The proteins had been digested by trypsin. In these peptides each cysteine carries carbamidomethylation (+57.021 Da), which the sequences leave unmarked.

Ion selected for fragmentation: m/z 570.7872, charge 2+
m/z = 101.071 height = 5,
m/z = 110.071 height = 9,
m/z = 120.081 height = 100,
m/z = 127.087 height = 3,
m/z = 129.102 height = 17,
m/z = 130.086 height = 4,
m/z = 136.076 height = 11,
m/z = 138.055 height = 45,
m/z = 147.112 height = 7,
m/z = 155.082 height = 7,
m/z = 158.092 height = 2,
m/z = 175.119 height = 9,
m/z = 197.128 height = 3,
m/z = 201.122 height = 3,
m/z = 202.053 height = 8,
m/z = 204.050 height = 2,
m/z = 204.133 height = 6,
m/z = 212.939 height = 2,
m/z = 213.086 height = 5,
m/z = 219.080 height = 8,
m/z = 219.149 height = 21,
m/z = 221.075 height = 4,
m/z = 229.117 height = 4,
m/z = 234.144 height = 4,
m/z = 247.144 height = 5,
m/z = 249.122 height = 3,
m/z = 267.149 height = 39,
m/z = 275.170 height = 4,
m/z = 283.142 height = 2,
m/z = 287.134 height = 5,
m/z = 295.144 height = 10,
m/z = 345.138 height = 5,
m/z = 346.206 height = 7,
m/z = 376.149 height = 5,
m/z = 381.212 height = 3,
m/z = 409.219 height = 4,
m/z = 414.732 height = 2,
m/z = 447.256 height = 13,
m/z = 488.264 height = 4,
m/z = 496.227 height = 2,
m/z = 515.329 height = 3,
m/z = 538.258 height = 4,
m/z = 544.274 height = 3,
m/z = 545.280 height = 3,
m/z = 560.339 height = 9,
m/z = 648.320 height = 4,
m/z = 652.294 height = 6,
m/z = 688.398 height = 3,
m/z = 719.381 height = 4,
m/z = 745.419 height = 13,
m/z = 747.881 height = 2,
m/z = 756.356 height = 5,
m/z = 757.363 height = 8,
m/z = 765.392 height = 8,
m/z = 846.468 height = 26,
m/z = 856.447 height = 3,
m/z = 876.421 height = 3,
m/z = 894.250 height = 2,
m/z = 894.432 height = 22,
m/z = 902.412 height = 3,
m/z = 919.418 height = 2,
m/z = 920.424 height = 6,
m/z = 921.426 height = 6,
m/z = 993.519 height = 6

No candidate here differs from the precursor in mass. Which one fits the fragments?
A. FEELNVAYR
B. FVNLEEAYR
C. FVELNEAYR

Candidate C. b and y ions matched: 3 for A, 6 for B and 8 for C.

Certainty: 0.99
Peak assignments:
120.081  F immonium
136.076  Y immonium
158.092  y1-NH3
175.119  y1
219.149  a2
247.144  b2
409.219  y3
538.258  y4
652.294  y5
765.392  y6
876.421  y7-H2O
894.432  y7
993.519  y8
Apparently also in the isolation window: FFTGQITAAGK (2+), giving y1 147.112, y2 204.133, y3 275.170, b2 295.144, y4 346.206, y5 447.256, y6 560.339, y7 688.398, y8 745.419, y9 846.468